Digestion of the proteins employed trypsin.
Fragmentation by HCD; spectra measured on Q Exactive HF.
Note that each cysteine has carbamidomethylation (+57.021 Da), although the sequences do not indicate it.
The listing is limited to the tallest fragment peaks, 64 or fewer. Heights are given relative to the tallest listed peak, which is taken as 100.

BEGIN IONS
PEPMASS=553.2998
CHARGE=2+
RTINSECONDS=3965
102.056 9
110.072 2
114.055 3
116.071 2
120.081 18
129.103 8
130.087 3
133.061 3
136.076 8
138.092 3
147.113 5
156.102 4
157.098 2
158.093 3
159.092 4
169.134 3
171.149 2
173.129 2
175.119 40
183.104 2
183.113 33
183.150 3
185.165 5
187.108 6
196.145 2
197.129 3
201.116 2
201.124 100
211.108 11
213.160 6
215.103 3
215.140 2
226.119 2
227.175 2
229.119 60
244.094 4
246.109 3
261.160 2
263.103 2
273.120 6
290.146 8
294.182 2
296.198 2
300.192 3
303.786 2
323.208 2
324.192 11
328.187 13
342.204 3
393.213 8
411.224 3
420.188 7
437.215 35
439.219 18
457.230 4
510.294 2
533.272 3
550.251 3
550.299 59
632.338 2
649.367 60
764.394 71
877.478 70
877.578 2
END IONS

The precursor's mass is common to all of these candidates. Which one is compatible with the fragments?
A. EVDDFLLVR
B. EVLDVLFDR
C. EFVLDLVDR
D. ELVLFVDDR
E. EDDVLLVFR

Candidate B. Matches (b and y ions) = 3 for A, 10 for B, 2 for C, 4 for D and 1 for E.

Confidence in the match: 0.99
Fragment matches: a2 at 201.124, y6 at 764.394, y7 at 877.478, y5 at 649.367, b2 at 229.119, y4 at 550.299, y1 at 175.119, y3 at 437.215, imm(F) at 120.081, b4-18 at 439.219, internal VLD at 328.187, b3-18 at 324.192, b2-18 at 211.108, a1 at 102.056, y2 at 290.146, y3-17 at 420.188, internal VL at 213.160, internal DV-28 at 187.108, y2-17 at 273.120, internal VL-28 at 185.165, b4 at 457.230, y4-17 at 533.272, internal DV at 215.103, b3 at 342.204, y1-17 at 158.093, y5-17 at 632.338, internal LF at 261.160, internal FD at 263.103